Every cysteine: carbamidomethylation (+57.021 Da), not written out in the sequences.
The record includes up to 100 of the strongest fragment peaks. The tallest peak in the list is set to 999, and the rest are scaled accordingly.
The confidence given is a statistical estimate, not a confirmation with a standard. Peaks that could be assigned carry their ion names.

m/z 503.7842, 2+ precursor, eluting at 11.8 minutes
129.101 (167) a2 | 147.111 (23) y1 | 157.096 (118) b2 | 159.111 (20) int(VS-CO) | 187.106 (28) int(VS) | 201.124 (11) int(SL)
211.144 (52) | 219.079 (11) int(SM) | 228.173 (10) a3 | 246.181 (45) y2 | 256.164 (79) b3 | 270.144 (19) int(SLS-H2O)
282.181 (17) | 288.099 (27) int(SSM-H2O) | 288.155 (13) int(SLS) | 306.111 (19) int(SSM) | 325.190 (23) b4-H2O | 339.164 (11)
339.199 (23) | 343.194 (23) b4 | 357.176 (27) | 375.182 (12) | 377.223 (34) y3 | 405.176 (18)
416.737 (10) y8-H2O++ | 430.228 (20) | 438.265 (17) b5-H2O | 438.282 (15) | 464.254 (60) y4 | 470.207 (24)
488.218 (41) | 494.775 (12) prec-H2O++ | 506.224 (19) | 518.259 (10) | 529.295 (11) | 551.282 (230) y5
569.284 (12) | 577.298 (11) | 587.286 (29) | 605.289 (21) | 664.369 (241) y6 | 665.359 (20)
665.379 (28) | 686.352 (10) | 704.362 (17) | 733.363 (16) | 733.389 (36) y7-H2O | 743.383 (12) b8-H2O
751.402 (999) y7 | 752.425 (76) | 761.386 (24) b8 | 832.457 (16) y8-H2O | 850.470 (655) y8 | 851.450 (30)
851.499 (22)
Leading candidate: GVVSLSSMVK (confidence 0.99)
Theoretical neutral mass: 1005.5529 Da; Precursor error: +1.0 ppm; Explained intensity: 83%; Backbone bonds with an ion: 8 of 9; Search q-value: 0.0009; Observed mass: 1005.554 Da

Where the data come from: The sample is from Pseudomonas syringae. Proteolysis was carried out with trypsin. Instrument used: TripleTOF 5600.